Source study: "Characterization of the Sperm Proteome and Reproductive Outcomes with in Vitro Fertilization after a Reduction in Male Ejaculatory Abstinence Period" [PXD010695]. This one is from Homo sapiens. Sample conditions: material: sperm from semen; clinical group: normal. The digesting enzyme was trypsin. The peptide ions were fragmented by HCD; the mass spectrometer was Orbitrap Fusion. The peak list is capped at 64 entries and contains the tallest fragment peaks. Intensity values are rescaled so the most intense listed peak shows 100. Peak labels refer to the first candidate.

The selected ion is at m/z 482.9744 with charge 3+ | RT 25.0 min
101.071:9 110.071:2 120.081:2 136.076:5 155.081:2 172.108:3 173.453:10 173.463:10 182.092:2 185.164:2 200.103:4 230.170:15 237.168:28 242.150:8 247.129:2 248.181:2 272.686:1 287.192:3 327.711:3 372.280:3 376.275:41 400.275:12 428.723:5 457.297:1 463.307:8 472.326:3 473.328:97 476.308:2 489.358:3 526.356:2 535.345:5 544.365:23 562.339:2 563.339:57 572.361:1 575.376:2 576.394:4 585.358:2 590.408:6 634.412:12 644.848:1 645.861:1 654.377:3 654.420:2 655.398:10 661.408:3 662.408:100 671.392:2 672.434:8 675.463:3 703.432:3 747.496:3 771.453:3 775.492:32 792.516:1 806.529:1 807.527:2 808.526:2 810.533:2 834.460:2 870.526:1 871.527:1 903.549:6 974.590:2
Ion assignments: 101.071 immonium Q; 136.076 immonium Y; 172.108 internal QA-CO; 200.103 internal QA; 230.170 intact tag; 237.168 y2²⁺; 242.150 internal IQ; 272.686 y3²⁺; 287.192 b1; 372.280 a2; 376.275 y1; 400.275 b2; 473.328 y2; 526.356 y3-H2O; 535.345 a3; 544.365 y3; 563.339 b3; 634.412 a4; 655.398 y4-NH3; 662.408 b4; 747.496 a5; 775.492 b5; 903.549 b6; 974.590 b7
Possible sequences:
1. (+229.16)-GIYVIQAPK(+229.16) [99%]
Modified residues: a TMT 6/10/11-plex tag on the N-terminus and a TMT 6/10/11-plex tag on K9 | Molecular formula: C63[13C]8H117N13[15N]2O16 | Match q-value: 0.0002 | Protein: E3 ubiquitin-protein ligase RNF213 (RNF213, Q63HN8) | Protein positions: 1544-1552 | Species: Homo sapiens | Order taken from the database: none